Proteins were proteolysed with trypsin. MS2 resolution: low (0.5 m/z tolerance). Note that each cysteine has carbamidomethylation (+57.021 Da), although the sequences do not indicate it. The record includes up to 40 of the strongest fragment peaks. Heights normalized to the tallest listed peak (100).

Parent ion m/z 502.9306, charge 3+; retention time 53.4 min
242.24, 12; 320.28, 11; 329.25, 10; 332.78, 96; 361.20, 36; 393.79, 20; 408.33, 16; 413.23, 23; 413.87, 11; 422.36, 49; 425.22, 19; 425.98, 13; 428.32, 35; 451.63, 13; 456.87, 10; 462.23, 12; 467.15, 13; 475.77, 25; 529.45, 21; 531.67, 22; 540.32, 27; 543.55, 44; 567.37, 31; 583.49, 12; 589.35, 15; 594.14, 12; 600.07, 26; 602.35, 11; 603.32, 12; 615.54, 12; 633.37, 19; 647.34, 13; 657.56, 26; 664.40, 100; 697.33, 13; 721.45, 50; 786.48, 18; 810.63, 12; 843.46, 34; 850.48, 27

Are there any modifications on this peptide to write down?
None to report.

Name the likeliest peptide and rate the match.
KLWTQEGPAAFMK, probability 0.99

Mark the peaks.
425.22 [y3+] | 567.37 [y5+] | 664.40 [y6+] | 332.78 [y6++] | 721.45 [y7+] | 361.20 [y7++] | 850.48 [y8+] | 540.32 [y10++] | 633.37 [y11++] | 242.24 [b2+] | 428.32 [b3+] | 529.45 [b4+] | 657.56 [b5+] | 329.25 [b5++] | 786.48 [b6+] | 393.79 [b6++] | 843.46 [b7+] | 422.36 [b7++] | 615.54 [b11++] | 647.34 [y6-NH3+] | 413.23 [b7-H2O++]